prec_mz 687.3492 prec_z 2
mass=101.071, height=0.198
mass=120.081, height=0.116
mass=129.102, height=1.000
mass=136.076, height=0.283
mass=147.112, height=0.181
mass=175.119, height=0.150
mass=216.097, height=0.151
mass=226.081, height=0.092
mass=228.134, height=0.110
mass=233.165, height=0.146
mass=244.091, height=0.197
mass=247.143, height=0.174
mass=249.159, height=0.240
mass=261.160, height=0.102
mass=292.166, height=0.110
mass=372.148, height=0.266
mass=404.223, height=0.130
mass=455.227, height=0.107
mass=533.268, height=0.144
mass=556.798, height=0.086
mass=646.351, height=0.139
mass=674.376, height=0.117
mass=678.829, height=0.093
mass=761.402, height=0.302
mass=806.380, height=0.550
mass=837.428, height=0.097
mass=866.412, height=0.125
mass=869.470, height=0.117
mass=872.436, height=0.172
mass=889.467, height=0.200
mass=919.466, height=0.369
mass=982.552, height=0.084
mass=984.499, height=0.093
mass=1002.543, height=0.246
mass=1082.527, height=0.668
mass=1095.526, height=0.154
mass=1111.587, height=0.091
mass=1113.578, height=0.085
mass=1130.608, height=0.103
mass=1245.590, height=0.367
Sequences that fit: {"KYYIC[Carbamidomethyl]IEGTAR": 0.99}
Modified residues: carbamidomethylation on C5; Elemental formula: C61H96N16O18S; Explained intensity: 38%; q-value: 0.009; Precursor neutral mass: 1372.684 Da; Order not shown by the fragments: G8-A10
Peak identities: 136.076 [immonium Y], 175.119 [y1], 292.166 [b2], 404.223 [y4], 455.227 [b3], 533.268 [y5], 646.351 [y6], 678.829 [parent-NH3++], 806.380 [y7], 919.466 [y8], 1082.527 [y9], 1245.590 [y10]
Likely interfering peptide: NEQLQSGLEEVK/2 at m/z 687.35, with 147.112 [y1], 244.091 [b2], 372.148 [b3], 761.402 [y7], 889.467 [y8], 1002.543 [y9], 1130.608 [y10]

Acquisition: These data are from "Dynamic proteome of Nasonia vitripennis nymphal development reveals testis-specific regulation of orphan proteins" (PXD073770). The sample was sourced from Nasonia vitripennis. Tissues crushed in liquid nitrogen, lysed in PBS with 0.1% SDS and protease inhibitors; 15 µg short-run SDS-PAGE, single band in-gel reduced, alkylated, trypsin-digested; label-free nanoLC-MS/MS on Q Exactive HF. The enzyme used for digestion was trypsin. The peptides were measured on Q Exactive HF.